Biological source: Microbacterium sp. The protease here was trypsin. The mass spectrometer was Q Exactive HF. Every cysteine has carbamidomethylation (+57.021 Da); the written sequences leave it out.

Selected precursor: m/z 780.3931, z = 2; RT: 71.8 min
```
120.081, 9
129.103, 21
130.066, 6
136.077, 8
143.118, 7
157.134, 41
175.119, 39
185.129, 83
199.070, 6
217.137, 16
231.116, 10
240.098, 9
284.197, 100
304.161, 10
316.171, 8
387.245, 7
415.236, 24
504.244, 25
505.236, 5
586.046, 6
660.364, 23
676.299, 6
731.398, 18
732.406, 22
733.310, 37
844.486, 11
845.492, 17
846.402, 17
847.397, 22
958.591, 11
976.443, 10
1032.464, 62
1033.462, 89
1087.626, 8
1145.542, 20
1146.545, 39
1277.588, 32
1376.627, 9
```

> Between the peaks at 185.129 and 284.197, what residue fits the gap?
For a gap of 99.068, the match is valine (V), with residue mass 99.068.

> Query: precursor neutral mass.
1558.772 Da, found by subtracting 1.00728 from the m/z and multiplying the difference by 2.

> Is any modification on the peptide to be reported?
The answer is no.

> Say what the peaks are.
175.119 y1 +R; 304.161 y2 +E; 504.244 y4 +AE; 676.299 y6 +GD; 733.310 y7 +G; 846.402 y8 +I; 1032.464 y10 +GE; 1145.542 y11 +I; 185.129 b2 +AI; 284.197 b3 +V; 415.236 b4 +M; 157.134 a2; 387.245 a4; 231.116 int. VM

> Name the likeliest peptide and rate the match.
AIVMIGEIGGDAEER (99%)